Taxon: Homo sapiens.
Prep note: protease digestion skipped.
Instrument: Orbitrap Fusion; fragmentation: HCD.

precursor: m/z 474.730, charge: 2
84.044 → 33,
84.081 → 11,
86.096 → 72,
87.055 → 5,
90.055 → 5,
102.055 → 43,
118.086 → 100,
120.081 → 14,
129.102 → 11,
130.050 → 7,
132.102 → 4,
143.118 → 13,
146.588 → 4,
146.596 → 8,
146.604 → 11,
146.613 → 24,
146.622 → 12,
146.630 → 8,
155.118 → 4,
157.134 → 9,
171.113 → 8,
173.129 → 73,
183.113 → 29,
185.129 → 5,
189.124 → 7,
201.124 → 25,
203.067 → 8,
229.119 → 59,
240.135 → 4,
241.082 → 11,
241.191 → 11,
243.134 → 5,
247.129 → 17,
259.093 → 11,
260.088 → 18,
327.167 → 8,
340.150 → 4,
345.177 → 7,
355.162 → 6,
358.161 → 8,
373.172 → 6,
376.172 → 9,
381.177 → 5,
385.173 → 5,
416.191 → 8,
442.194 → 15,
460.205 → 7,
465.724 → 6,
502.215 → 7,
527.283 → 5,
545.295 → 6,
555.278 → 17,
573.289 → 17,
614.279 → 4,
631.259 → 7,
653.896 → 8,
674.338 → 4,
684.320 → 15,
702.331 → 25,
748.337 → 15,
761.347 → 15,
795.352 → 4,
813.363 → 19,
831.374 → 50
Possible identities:
- SLSDGLEEV | good
- LSGSLDEEV | speculative
More than one sequence is compatible with the scan.
Modifications: none | Theoretical neutral mass: 947.4448 Da | Bonds covered: 5 of 8 | Protein's organism: Homo sapiens | Order not fixed by the main ion series: S1-L2, S3-G5
Explained peaks, taking the likeliest candidate: 84.044 -> imm. E-H2O, 86.096 -> imm. L/I, 102.055 -> imm. E, 118.086 -> y(1), 143.118 -> int. GL-CO, 171.113 -> int. GL, 173.129 -> a(2), 183.113 -> b(2)-H2O, 201.124 -> b(2), 203.067 -> int. SD, 229.119 -> y(2)-H2O, 241.082 -> int. EE-H2O, 243.134 -> int. LE, 247.129 -> y(2), 259.093 -> int. EE, 260.088 -> int. SDG, 358.161 -> y(3)-H2O, 373.172 -> int. LSDG, 376.172 -> y(3), 385.173 -> b(4)-H2O, 442.194 -> b(5)-H2O, 460.205 -> b(5), 465.724 -> parent-H2O^2+, 545.295 -> a(6), 555.278 -> b(6)-H2O, 573.289 -> b(6), 674.338 -> a(7), 684.320 -> b(7)-H2O, 702.331 -> b(7), 748.337 -> y(7), 813.363 -> b(8)-H2O, 831.374 -> b(8)